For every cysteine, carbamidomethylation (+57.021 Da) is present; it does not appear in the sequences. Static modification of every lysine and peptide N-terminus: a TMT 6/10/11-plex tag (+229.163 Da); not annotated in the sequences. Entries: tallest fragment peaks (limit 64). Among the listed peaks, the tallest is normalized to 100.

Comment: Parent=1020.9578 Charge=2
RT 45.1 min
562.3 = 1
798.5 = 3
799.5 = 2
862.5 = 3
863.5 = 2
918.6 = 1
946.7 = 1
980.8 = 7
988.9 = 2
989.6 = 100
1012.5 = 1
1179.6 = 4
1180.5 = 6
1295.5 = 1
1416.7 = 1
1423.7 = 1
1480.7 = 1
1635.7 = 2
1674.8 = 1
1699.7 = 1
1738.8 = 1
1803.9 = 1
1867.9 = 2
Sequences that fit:
#1 LM[Oxidation]EQDTCNLEEEER, 60%
#2 another sequence or form, 40%
Neutral mass: 2039.901 Da
Assigned peaks:
562.3 = 1 (y4)
798.5 = 3 (n/a)
799.5 = 2 (n/a)
862.5 = 3 (b5)
863.5 = 2 (b5 isotope)
918.6 = 1 (n/a)
946.7 = 1 (n/a)
980.8 = 7 (n/a)
988.9 = 2 (n/a)
989.6 = 100 (n/a)
1012.5 = 1 (n/a)
1179.6 = 4 (y9)
1180.5 = 6 (n/a)
1295.5 = 1 (n/a)
1416.7 = 1 (n/a)
1423.7 = 1 (n/a)
1480.7 = 1 (n/a)
1635.7 = 2 (n/a)
1674.8 = 1 (n/a)
1699.7 = 1 (n/a)
1738.8 = 1 (n/a)
1803.9 = 1 (n/a)
1867.9 = 2 (n/a)

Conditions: Sampled organism(s): Homo sapiens. Recorded for this sample: run type: fraction series; strain: Jurkat; material: cells; health: T-cell acute lymphoblastic leukemia cell line; time: 4 hours; tmt channels: vehicle (DMSO) x3, ALV1 1 µM, ALV2 1 µM; fraction: 19. Proteins were subjected to digestion with trypsin. The instrument was Orbitrap Fusion Lumos, and the fragmentation method was CID. The fragment scans are low resolution (about ±0.5 m/z).